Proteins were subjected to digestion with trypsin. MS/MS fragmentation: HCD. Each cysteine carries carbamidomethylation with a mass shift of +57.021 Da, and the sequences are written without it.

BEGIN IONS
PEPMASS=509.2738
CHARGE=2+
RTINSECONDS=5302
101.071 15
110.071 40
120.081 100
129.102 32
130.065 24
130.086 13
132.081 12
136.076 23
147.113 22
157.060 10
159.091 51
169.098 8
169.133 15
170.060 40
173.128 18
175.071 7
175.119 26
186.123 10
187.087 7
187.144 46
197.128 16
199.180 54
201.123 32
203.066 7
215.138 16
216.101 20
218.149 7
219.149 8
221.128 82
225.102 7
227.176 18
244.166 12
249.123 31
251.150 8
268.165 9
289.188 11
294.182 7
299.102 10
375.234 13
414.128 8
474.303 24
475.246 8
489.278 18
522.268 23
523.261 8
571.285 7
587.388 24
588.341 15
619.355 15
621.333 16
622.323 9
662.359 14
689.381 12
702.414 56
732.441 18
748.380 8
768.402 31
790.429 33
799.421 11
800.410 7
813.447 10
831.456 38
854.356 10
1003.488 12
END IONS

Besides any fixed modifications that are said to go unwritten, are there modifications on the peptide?
No modifications to list.

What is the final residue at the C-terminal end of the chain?
R, arginine.

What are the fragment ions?
175.12: y1 +R
375.23: y3 +SL
474.30: y4 +V
587.39: y5 +I
702.41: y6 +D
831.46: y7 +E
813.45: y7-H2O
159.09: imm W

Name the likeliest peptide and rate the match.
WEDIVSLR
Confidence: almost certain, 99%

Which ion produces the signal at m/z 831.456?
Peak m/z 831.456 -> y7: the last 7 residues (EDIVSLR), charge 1+.

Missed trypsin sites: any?
Zero missed sites.